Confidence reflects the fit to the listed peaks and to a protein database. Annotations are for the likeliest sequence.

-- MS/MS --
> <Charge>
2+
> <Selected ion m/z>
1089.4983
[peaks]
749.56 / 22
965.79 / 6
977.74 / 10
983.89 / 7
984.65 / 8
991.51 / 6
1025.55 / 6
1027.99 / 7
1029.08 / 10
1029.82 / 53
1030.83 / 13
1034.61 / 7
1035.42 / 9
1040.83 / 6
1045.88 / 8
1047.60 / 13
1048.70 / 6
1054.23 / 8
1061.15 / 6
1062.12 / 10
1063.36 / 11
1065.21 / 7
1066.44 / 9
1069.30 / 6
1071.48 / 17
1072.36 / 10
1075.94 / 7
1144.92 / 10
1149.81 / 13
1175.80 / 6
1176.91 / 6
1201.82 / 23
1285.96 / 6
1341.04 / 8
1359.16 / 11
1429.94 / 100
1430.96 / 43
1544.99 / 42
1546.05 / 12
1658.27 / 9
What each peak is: 1029.82 = y9; 1144.92 = y10 +D; 1201.82 = y11 +G; 1429.94 = y13 +PM; 1544.99 = y14 +D; 749.56 = b6; 977.74 = b8 +PM; 1034.61 = b9 +G; 1149.81 = b10 +D; 1030.83 = y9 iso1; 1430.96 = y13 iso1; 1546.05 = y14 iso1
Top candidate: YEDLLDPMGDPDLEEALSR
Reliability: 0.90
Next best: n/a
Formula: C93H144N22O36S
Precursor mass error: -0.6 ppm
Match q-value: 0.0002
Protein's organism: Selaginella moellendorffii
Neutral mass: 2176.982 Da
Stretches of unproven order: Y1-L5, P7-M8, P11-R19

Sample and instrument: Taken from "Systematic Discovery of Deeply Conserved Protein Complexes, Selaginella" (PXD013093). Species: Selaginella moellendorffii. Recorded for this sample: run type: fraction series; material: green tissue; extract: native protein extract, size exclusion chromatography; fraction: SEC fraction 04. Proteins were proteolysed with trypsin. MS used: Orbitrap Fusion Lumos. MS2 resolution: low (0.5 m/z tolerance).